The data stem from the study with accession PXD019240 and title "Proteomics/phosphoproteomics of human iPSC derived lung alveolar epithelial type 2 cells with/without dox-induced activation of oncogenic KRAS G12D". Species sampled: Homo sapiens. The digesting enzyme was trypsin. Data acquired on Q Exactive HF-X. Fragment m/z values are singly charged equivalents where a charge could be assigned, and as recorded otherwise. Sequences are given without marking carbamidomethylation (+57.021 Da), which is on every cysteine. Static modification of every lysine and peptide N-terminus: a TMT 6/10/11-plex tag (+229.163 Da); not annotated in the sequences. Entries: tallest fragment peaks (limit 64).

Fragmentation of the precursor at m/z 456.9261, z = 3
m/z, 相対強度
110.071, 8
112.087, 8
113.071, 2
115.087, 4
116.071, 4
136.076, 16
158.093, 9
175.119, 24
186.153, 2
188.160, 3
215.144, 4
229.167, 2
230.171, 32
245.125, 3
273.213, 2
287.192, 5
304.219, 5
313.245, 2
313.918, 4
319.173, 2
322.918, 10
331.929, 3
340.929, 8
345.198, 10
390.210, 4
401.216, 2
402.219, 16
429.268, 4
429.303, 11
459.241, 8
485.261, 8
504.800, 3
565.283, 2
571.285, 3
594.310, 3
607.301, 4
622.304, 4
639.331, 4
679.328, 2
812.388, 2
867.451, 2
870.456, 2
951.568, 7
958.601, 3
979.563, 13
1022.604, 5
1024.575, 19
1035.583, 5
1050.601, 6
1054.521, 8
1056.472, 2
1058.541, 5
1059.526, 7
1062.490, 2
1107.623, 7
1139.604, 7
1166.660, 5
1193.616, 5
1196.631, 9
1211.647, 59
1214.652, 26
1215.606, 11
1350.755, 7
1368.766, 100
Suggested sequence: DNYKAGSR (confidence 0.99)
Formula: C53[13C]8H99N15[15N]2O18; Theoretical neutral mass: 1367.7563 Da; Precursor error: +0.1 ppm; Matched intensity: 49%; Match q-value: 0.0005; Protein's organism: Homo sapiens; Residues the ladder does not order: none
What each peak is:
112.087: R-NH3 immonium
136.076: Y immonium
158.093: y1-NH3
175.119: y1
230.171: cleaved tag
245.125: y2-NH3
319.173: y3
345.198: b1
390.210: y4
459.241: b2
594.310: a3
622.304: b3
951.568: a4
979.563: b4
1022.604: a5
1024.575: y7
1050.601: b5
1107.623: b6
1368.766: p